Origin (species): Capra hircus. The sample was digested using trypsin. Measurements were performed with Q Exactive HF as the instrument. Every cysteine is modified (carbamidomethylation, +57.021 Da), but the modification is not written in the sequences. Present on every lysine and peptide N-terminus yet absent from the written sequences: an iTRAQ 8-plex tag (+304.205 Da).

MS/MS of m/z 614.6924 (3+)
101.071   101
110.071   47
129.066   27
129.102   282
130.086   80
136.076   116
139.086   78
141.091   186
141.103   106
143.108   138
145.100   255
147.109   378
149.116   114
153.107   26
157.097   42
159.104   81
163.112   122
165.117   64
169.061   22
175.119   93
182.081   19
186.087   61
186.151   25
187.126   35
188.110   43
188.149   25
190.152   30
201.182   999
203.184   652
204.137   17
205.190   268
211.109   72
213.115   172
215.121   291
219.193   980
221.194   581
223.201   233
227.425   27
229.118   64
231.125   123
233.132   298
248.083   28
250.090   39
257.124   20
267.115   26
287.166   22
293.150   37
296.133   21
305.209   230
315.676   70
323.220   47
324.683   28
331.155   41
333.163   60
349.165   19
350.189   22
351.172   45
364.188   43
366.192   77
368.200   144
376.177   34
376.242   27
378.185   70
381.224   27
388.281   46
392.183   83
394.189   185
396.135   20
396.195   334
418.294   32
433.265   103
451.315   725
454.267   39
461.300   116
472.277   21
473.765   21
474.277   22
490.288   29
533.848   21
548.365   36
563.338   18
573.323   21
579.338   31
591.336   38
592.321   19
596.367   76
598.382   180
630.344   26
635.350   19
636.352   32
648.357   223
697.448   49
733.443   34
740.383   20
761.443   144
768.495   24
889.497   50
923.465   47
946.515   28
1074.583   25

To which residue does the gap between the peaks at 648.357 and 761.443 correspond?
Gap 113.086: leucine or isoleucine (L/I), residue mass 113.084.

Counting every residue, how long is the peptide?
Its length is 12 residues.

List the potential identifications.
QGTGLQGQAVFK
Assignment confidence: 99%

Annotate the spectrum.
immonium Q 101.071
whole tag 305.209
b1 433.265
y1 451.315
b2-H2O 472.277
b2 490.288
a3 563.338
b3-H2O 573.323
b3 591.336
y2 598.382
b4-H2O 630.344
b4 648.357
y3 697.448
a5 733.443
b5 761.443
y4 768.495
b6 889.497
b7 946.515
b8 1074.583